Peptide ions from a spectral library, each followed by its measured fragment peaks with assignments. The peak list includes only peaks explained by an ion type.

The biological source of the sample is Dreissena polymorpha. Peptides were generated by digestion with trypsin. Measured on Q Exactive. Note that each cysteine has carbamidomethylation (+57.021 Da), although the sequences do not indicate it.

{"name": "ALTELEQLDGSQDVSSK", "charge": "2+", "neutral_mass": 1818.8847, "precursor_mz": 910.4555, "mz_values": [129.102,147.113,157.134,185.129,203.102,213.087,215.139,225.122,231.098,234.144,243.133,258.108,268.165,286.176,321.176,326.170,344.182,371.192,397.209,415.220,420.245,473.222,500.308,510.292,528.301,535.269,639.332,657.341,663.326,750.362,785.401,807.383,922.410,1035.491,1145.545,1146.527,1163.555,1274.590,1292.598,1405.679,1534.718], "intensity_values": [48,20,38,44,13,23,14,14,50,18,17,11,37,27,80,13,34,17,42,33,35,11,10,24,16,30,18,11,13,16,12,84,100,74,13,39,37,21,59,26,10], "assignment": ["y1-18","y1","a2","b2","int(TE-28)","int(TE-18)","int(LT)","int(EL-18)","int(TE)","y2","int(EL)","int(EQ)","b3-18","b3","y3","int(LTE-18)","int(LTE)","int(LEQ)","b4-18","b4","y4","int(TELE)","a5","b5-18","b5","y5","b6-18","b6","y6","y7","b7","y8","y9","y10","y11-18","y11-17","y11","y12-18","y12","y13","y14"]}
How sure: 90%

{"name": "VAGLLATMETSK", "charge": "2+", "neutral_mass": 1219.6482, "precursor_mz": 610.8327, "mz_values": [86.097,102.055,104.053,129.102,130.086,143.118,147.112,171.113,185.128,228.134,234.145,242.150,284.198,313.223,335.193,341.217,355.234,362.139,446.223,464.235,595.277,696.321,749.355,767.359,862.434,880.445,1050.547,1121.590], "intensity_values": [100,3,3,30,8,54,14,44,3,61,8,23,7,25,18,12,8,3,3,9,15,27,3,44,3,42,26,11], "assignment": ["imm(L/I)","imm(E)","imm(M)","y1-18","y1-17","a2","y1","b2","int(LA)","b3","y2","int(AGL)","int(GLL)","a4","y3","b4","int(AGLL)","int(TME)","y4-18","y4","y5","y6","y7-18","y7","y8-18","y8","y10","y11"]}
How sure: 99%

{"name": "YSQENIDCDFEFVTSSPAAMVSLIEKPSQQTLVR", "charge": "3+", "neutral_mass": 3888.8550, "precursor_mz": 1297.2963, "mz_values": [274.187,277.118,345.140,357.176,361.150,372.150,379.161,391.091,424.187,470.242,508.204,557.274,605.223,622.246,718.310,735.331,928.521,984.552,1028.057,1056.613,1071.578,1122.118,1171.651,1185.659,1245.166,1245.677,1309.686,1383.239,1411.807,1498.863,1520.783,1569.741,1578.267,1578.771,1597.937,1728.945,1800.010,1801.018,1968.104,2055.141,2142.126,2243.250], "intensity_values": [3,3,7,3,8,9,7,3,3,6,10,3,13,11,7,12,100,16,13,33,9,20,13,44,10,19,8,6,14,46,3,3,7,22,16,15,3,6,24,8,7,4], "assignment": ["y2","int(FE)","int(SQE)","int(ENI)","b3-18","int(QEN)","b3","int(DCD)","int(FEF)","int(PAAMV)","b4","int(PAAMVS)","b5-17","b5","b6-17","b6","y8","y18^2","y19^2","y9","y20^2","y21^2","y22^2","y10","y23^2","y23^2 M+1","y24^2","y25^2","y12","y13","y27^2","y28-17^2","y28^2","y28^2 M+1","y14","y15","y16","y16 M+1","y18","y19","y20","y21"]}
How sure: 99%

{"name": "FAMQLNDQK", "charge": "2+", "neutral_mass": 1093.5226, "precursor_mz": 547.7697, "mz_values": [84.045,84.081,86.097,87.056,88.040,101.071,104.053,120.081,129.102,130.086,147.113,191.118,219.113,228.135,257.161,258.144,260.107,275.172,331.143,390.198,504.241,617.328,728.355,745.378,876.429,947.468], "intensity_values": [14,28,100,6,3,12,31,100,48,14,19,34,27,7,8,18,13,14,3,7,11,16,11,8,14,6], "assignment": ["imm(Q-17)","imm(K-17)","imm(L/I)","imm(N)","imm(D)","imm(Q)","imm(M)","imm(F)","y1-18","y1-17","y1","a2","b2","int(LN)","y2-18","y2-17","int(MQ)","y2","int(AMQ)","y3","y4","y5","y6-17","y6","y7","y8"]}
How sure: 99%

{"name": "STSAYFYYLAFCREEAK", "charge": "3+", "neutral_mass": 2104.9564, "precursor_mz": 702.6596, "mz_values": [147.113,159.076,161.092,171.076,189.087,207.112,218.151,235.108,258.108,283.144,299.137,304.129,311.138,322.140,327.133,329.144,329.184,382.176,474.201,562.281,643.814,725.343,792.367,798.879,880.414,939.438,959.451,992.455,1010.474,1106.521,1123.558,1286.621,1449.673,1596.750], "intensity_values": [39,17,50,50,55,13,38,15,50,82,28,12,77,38,18,21,13,16,40,19,15,25,27,28,18,60,13,14,100,13,69,68,39,13], "assignment": ["y1","int(SA)","a2","b2-18","b2","int(AY-28)","y2","int(AY)","b3-18","int(YF-28)","int(YY-28)","int(SAY-18)","int(YF)","int(SAY)","int(YY)","b4-18","y3-18","int(AYF)","int(YFY)","y9^2","y10^2","y11^2","y6","y12^2","y13^2","y7","y15^2","y8-18","y8","y9-17","y9","y10","y11","y12"]}
How sure: 99%